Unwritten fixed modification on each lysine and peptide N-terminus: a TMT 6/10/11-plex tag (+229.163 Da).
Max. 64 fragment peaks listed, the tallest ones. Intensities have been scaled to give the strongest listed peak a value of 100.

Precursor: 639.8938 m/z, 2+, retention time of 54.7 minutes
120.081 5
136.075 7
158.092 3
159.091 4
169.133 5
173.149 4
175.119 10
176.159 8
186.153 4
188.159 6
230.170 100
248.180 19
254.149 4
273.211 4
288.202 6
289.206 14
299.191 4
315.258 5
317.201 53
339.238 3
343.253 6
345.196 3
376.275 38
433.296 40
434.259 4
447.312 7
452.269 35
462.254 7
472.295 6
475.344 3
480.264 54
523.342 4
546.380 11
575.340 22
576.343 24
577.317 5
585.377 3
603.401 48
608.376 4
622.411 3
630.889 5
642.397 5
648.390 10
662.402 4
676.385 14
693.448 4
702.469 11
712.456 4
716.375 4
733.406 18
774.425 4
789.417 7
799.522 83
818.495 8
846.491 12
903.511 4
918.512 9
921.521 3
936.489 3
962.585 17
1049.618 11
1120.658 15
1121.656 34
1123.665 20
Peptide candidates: {"SYPVGIGK": "confident"}
Mods: only the fixed ones; Molecular formula: C54[13C]8H101N11[15N]2O15; Calculated mass: 1277.7749 Da; Error: -1.5 ppm; Explained intensity: 66%; Backbone bonds with an ion: 7 of 7; Order taken from the database: none
Assignments:
  230.17 whole tag
  799.52 y6
  480.26 b2
  317.20 b1
  603.40 y4
  433.30 y2
  376.28 y1
  452.27 a2
  733.41 b5
  962.59 y7
  289.21 a1
  676.39 b4
  846.49 b6
  546.38 y3
  702.47 y5
  648.39 a4
  818.50 a6
  136.08 imm(Y)
  462.25 b2-H2O
  630.89 precursor-H2O²⁺
  577.32 b3
  254.15 int. PVG
  903.51 b7

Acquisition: This one is from Drosophila melanogaster. Sample conditions: run type: fraction series; strain: w1118; material: thorax (skeletal muscle), male; mixed conditions: age 1 week and 8 weeks; fraction: 2. Protein digestion was performed with trypsin. MS2 spectra: HCD, acquired on Orbitrap Fusion.